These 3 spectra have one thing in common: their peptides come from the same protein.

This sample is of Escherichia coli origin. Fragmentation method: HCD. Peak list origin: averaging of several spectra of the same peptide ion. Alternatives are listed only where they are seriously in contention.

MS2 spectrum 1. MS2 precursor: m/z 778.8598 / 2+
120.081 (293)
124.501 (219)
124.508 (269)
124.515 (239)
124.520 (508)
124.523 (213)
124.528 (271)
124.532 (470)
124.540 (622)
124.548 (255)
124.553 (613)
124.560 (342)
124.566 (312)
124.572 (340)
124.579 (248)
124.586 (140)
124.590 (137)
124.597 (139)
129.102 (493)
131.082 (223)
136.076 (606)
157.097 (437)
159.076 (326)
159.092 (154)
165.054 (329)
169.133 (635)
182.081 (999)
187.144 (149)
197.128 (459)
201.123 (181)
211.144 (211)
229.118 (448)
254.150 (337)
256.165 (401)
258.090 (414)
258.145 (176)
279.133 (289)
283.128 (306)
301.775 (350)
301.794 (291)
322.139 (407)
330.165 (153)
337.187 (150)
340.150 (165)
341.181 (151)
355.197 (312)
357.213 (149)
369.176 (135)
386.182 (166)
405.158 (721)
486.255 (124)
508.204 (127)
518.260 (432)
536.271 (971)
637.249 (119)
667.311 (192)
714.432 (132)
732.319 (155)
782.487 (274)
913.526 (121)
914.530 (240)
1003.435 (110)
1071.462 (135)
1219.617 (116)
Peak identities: 182.081 = y1 +Y, 283.128 = y2 +T, 340.150 = y3 +G, 536.271 = y5 +PV, 667.311 = y6 +M, 1071.462 = y9 +PC(+57.02)F, 157.097 = b2 +GV, 256.165 = b3 +V, 486.255 = b5 +ET, 322.139 = y3-H2O, 518.260 = y5-H2O, 1003.435 = b9-H2O, 129.102 = a2, 254.150 = internal-PVG, 258.145 = internal-VGT, 330.165 = internal-VET, 355.197 = internal-PVGT, 405.158 = internal-PC(+57.02)F, 732.319 = internal-PC(+57.02)FMPV, 120.081 = immonium F, 136.076 = immonium Y
Peptide: GVVETPC(+57.02)FMPVGTY - 99%

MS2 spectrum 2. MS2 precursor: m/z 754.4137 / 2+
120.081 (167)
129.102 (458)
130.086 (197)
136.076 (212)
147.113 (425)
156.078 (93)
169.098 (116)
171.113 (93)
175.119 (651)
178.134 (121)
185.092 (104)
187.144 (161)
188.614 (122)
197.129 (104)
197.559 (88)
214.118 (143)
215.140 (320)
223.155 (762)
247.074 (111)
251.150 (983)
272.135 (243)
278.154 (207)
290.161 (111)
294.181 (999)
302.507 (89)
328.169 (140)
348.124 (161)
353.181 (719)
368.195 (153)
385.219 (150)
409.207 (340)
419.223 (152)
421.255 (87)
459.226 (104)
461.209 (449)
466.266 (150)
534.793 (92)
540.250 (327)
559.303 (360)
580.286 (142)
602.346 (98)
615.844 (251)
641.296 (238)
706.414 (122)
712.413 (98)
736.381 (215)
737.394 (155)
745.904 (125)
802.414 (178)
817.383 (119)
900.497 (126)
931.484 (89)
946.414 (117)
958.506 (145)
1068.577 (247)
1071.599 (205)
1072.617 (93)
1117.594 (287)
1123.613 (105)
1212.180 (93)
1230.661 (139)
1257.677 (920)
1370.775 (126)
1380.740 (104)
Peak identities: 147.113 = y1 +K, 278.154 = y2 +M, 353.181 = y6²⁺, 802.414 = y7 +P, 958.506 = y8 +R, 1071.599 = y9 +L, 1257.677 = y10 +W, 1370.775 = y11 +L, 251.150 = b2 +HL, 706.414 = b5 +WLR, 1117.594 = b9, 559.303 = b9²⁺, 1230.661 = b10 +I, 615.844 = b10²⁺, 129.102 = y1-H2O, 130.086 = y1-NH3, 419.223 = b3-H2O, 223.155 = a2, 745.904 = prec-NH3²⁺, 1072.617 = y9 M+1
Peptide: HLWLRPGQEIMK - 99%

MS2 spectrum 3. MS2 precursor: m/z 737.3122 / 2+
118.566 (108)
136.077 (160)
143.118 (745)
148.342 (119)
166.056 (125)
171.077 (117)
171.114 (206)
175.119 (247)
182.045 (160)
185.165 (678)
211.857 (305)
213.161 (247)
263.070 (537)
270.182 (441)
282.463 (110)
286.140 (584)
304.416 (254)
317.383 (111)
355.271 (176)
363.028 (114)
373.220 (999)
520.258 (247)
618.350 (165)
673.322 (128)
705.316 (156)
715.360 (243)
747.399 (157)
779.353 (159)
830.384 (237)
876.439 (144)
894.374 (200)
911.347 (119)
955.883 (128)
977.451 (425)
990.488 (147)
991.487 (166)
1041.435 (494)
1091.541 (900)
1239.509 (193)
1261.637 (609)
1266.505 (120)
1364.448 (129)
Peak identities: 175.119 = y1 +R, 373.220 = y3 +PT, 520.258 = y4 +M(+15.99), 779.353 = y6 +C(+57.02)V, 894.374 = y7 +D, 1041.435 = y8 +F, 171.114 = b2 +GI, 286.140 = b3 +D, 715.360 = y6-CH4SO, 830.384 = y7-CH4SO, 977.451 = y8-CH4SO, 1239.509 = y10-CH4SO, 143.118 = a2, 705.316 = prec-CH4SO²⁺
Peptide: GIDM(+15.99)FDC(+57.02)VM(+15.99)PTR - 99%

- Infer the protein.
  Queuine tRNA-ribosyltransferase (tgt, P0A847).

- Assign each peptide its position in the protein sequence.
  GVVETPCFMPVGTY (22-35), HLWLRPGQEIMK (60-71), GIDMFDCVMPTR (259-270).

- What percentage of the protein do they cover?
  The peptides include 38 of the 375 residues of the protein (10%).